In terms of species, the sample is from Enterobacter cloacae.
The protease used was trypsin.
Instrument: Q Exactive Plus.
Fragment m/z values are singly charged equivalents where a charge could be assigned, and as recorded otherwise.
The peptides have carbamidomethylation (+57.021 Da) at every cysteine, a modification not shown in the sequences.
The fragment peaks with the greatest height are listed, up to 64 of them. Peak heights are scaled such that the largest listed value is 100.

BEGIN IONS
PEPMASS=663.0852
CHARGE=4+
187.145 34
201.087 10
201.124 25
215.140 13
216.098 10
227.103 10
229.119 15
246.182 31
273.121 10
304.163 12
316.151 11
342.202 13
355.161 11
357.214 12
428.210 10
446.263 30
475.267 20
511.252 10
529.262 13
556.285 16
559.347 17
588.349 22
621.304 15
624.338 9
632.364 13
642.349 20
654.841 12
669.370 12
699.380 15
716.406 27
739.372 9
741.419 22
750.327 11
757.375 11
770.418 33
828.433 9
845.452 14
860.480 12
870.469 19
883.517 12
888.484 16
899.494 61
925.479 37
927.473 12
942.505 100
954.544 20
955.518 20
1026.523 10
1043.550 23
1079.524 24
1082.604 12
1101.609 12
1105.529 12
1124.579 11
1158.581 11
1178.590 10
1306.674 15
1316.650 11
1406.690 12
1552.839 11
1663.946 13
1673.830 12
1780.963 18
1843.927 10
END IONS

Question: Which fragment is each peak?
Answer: 304.163 y2 +ER | 475.267 y3 +K[+43.0058] | 588.349 y4 +L | 716.406 y5 +Q | 845.452 y6 +E | 942.505 y7 +P | 1043.550 y8 +T | 1158.581 y9 +D | 1316.650 y11 +GT | 511.252 y13+++ +SQ | 215.140 b2 +TL | 529.262 b5 +NAE | 642.349 b6 +I | 741.419 b7 +V | 888.484 b8 +F | 699.380 y5-NH3 | 828.433 y6-NH3 | 925.479 y7-NH3 | 1026.523 y8-NH3 | 757.375 y13-H2O++ | 624.338 b6-H2O | 870.469 b8-H2O | 187.145 a2 | 201.087 int(AE) | 216.098 int(SQ) | 227.103 int(PE) | 273.121 int(SQG) | 342.202 int(EIV) | 355.161 int(PEQ)

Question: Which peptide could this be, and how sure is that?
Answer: TLNAEIVFVMSQGTDTPEQLK[+43.0058]ER
Posterior probability: 0.90

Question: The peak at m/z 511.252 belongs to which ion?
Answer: At m/z 511.252 the ion is y13+++, which denotes the last 13 residues (SQGTDTPEQLKER), charge 3+.